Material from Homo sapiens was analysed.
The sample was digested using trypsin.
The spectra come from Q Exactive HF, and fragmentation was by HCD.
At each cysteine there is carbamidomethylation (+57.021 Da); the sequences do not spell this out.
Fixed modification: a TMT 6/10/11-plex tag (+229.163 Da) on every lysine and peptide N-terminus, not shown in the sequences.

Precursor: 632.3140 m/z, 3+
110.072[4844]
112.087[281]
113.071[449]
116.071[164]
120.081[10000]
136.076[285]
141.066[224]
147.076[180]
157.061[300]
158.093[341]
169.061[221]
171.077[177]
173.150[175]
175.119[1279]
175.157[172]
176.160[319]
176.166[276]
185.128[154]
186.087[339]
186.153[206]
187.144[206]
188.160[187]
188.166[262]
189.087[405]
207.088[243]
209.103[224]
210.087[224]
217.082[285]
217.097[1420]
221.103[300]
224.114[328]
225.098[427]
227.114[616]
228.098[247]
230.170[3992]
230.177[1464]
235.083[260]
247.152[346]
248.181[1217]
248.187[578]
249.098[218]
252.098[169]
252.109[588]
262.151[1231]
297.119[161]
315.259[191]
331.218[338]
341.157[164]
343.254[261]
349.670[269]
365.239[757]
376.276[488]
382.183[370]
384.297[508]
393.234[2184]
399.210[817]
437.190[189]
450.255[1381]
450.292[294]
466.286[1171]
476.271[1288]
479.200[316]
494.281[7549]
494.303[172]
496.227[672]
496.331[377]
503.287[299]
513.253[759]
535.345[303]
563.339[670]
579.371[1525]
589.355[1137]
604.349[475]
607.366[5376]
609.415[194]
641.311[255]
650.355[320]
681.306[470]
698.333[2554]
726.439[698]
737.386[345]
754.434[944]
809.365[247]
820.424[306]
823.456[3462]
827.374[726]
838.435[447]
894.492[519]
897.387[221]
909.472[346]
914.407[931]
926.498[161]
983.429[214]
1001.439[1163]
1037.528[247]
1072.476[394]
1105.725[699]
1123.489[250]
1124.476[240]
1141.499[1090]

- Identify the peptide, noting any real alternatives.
    YTLFS[-18.0106]ASSEGQNHSR - 90%

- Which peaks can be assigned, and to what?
  imm. H = 110.072, imm. R-NH3 = 112.087, internal S[-18.0106]A-CO = 113.071, imm. F = 120.081, imm. Y = 136.076, internal S[-18.0106]A = 141.066, y1-NH3 = 158.093, y1 = 175.119, internal GQ = 186.087, internal SE-CO = 189.087, internal HS-H2O = 207.088, internal S[-18.0106]AS-H2O = 210.087, internal SE = 217.082, internal FS[-18.0106] = 217.097, internal NH-CO = 224.114, internal HS = 225.098, internal S[-18.0106]AS = 228.098, tag ion = 230.170, internal NH = 252.109, y2 = 262.151, y6-NH3 2+ = 341.157, y6 2+ = 349.670, a1 = 365.239, y3-NH3 = 382.183, b1 = 393.234, y3 = 399.210, internal GQNH = 437.190, a2 = 466.286, b2-H2O = 476.271, b2 = 494.281, y4-NH3 = 496.227, y4 = 513.253, a3 = 579.371, b3-H2O = 589.355, b3 = 607.366, y5 = 641.311, y6-NH3 = 681.306, y6 = 698.333, a4 = 726.439, b4 = 754.434, y7-H2O = 809.365, b5 = 823.456, y7 = 827.374, b6 = 894.492, y8-NH3 = 897.387, y8 = 914.407, y9-H2O = 983.429, y9 = 1001.439, y10 = 1072.476, y11-H2O = 1123.489, y11-NH3 = 1124.476, y11 = 1141.499